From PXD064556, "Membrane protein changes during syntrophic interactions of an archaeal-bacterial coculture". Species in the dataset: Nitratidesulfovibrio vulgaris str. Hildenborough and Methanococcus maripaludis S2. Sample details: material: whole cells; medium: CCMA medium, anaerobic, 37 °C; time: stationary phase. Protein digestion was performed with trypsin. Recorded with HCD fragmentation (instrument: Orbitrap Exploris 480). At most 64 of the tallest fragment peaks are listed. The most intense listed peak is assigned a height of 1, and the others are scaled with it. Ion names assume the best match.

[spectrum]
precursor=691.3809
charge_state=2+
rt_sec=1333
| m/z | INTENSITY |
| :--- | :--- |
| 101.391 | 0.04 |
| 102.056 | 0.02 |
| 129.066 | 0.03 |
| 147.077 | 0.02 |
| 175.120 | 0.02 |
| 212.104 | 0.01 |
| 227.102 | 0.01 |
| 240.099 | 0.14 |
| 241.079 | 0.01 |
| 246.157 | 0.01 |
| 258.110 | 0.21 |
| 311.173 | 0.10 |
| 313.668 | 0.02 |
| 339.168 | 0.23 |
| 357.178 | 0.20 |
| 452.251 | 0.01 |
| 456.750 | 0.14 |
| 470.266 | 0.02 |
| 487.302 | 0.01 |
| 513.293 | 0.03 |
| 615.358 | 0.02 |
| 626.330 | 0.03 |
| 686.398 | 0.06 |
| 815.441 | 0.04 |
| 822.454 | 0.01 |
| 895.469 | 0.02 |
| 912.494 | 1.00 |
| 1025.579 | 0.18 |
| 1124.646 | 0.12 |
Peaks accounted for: a(1) at 102.056 | y(1) at 175.120 | internal-PE at 227.102 | b(2)-H2O at 240.099 | y(2) at 246.157 | b(2) at 258.110 | b(3)-H2O at 339.168 | b(3) at 357.178 | b(4)-H2O at 452.251 | y(8)²⁺ at 456.750 | b(4) at 470.266 | y(4) at 487.302 | y(9)²⁺ at 513.293 | y(5) at 615.358 | y(6) at 686.398 | y(7) at 815.441 | y(8) at 912.494 | y(9) at 1025.579 | y(10) at 1124.646
Top hit: EQVLPEAQQIAR
Probability: 0.99
Elemental formula: C59H100N18O20
Mass error: +8.0 ppm
Cleavages seen: 9 of 11
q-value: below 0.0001
Protein match: Trigger factor (tig, Q72CE9)
Residues: 342-353
Residues the ladder does not order: E1-Q2, Q9-I10